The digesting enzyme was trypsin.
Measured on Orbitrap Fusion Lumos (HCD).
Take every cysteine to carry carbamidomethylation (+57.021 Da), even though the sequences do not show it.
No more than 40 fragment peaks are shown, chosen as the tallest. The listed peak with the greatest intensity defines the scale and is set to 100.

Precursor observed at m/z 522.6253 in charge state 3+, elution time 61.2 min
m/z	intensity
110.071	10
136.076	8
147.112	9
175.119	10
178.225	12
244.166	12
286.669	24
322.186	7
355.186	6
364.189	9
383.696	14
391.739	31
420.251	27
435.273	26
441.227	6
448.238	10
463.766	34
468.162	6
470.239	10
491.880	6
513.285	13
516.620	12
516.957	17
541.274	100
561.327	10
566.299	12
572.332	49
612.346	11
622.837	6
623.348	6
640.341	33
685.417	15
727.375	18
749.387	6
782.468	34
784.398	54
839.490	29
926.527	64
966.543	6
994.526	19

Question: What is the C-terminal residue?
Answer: The residue is arginine (R).

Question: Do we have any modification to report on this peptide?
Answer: None to report.

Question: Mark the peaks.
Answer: {"immonium H": 110.071, "y1": 175.119, "y4++": 286.669, "y2": 322.186, "b7-H2O++": 355.186, "b7++": 364.189, "b8-H2O++": 383.696, "y6++": 391.739, "y7++": 420.251, "y3": 435.273, "b9++": 441.227, "y8++": 463.766, "b4": 470.239, "precursor-H2O+++": 516.620, "precursor-NH3+++": 516.957, "b5": 541.274, "b11++": 566.299, "y4": 572.332, "a6": 612.346, "b12++": 622.837, "b6": 640.341, "y5": 685.417, "b7": 727.375, "y6": 782.468, "b8": 784.398, "y7": 839.490, "y8": 926.527, "a10": 966.543, "b10": 994.526}

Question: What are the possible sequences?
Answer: REPSAVSGPLHLFR, probability 99%

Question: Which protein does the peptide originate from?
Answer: N-acetylglucosamine-1-phosphotransferase subunit gamma (Gnptg, Q6S5C2), residues 53 to 66; it is shared, with other genes numbering 1.

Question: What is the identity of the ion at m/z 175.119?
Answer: The identity of the m/z 175.119 peak is y1: the last residue (R), charge 1+.

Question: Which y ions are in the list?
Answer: y1, y2, y3, y4, y5, y6, y7 and y8.

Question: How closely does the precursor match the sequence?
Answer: Theory gives m/z 522.6231; the error is then +4.2 ppm.